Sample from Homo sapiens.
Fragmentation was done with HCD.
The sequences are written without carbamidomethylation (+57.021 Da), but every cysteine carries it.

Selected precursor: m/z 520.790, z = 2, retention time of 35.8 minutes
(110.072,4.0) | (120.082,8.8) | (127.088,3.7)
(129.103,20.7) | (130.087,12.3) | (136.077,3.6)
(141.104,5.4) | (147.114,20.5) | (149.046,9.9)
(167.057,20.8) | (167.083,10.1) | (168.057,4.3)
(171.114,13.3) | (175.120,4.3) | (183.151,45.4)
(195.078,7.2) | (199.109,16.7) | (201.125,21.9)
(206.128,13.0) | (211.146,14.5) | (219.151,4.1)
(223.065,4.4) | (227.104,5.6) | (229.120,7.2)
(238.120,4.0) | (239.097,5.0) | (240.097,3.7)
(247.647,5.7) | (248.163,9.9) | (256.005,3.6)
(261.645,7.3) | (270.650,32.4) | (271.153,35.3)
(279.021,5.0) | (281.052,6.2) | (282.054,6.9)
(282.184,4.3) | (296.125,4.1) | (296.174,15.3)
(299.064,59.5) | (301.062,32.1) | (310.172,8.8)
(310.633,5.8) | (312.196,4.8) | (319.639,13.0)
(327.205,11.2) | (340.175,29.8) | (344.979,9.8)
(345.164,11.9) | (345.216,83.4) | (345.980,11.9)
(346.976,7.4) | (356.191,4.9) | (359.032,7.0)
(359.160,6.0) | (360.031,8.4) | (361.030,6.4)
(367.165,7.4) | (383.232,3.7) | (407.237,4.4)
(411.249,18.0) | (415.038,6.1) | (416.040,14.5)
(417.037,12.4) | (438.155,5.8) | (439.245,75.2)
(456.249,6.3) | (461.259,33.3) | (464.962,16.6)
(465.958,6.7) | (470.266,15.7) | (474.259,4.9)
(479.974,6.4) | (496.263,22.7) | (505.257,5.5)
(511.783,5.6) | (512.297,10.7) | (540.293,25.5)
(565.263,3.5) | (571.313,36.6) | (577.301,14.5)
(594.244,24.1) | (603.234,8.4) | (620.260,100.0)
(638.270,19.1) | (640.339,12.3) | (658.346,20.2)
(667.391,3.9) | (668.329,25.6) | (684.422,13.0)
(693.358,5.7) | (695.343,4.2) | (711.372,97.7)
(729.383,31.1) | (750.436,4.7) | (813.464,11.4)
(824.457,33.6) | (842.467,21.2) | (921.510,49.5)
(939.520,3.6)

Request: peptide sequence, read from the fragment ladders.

In neutral form, the 2+ precursor at m/z 520.790 has a mass of 1039.565 Da.

The y ladder begins at 19.018 (water plus a proton) and is read from the C-terminus:
y1 147.114: +128.096 = K
y2 248.163: +101.049 = T
y3 345.216: +97.053 = P
y4 474.259: +129.043 = E
y5 571.313: +97.054 = P
y6 658.346: +87.033 = S
y7 729.383: +71.037 = A
y8 842.467: +113.084 = L/I
y9 939.520: +97.053 = P
Gap from the last y ion to MH+: 101.05 = T

b ions: N-terminus first, starting mass one proton (1.007):
b2 199.109: +198.102 = perhaps P + T (order unknown)
b3 312.196: +113.087 = L/I
b4 383.232: +71.036 = A
b5 470.266: +87.034 = S

The peptide TPLASPEPTK is the match, with a theoretical mass of 1039.555 Da. Note that the steps do not separate L from I.

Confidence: 0.99
Peak annotations: {"147.114": "y1", "248.163": "y2", "345.216": "y3", "474.259": "y4", "571.313": "y5", "658.346": "y6", "729.383": "y7", "842.467": "y8", "939.520": "y9", "199.109": "b2", "312.196": "b3", "383.232": "b4", "470.266": "b5", "129.103": "y1-H2O", "130.087": "y1-NH3", "327.205": "y3-H2O", "456.249": "y4-H2O", "640.339": "y6-H2O", "711.372": "y7-H2O", "356.191": "y7-H2O^2", "824.457": "y8-H2O", "921.510": "y9-H2O", "461.259": "y9-H2O^2", "171.114": "a2", "511.783": "precursor-H2O^2", "282.184": "int(PLA)"}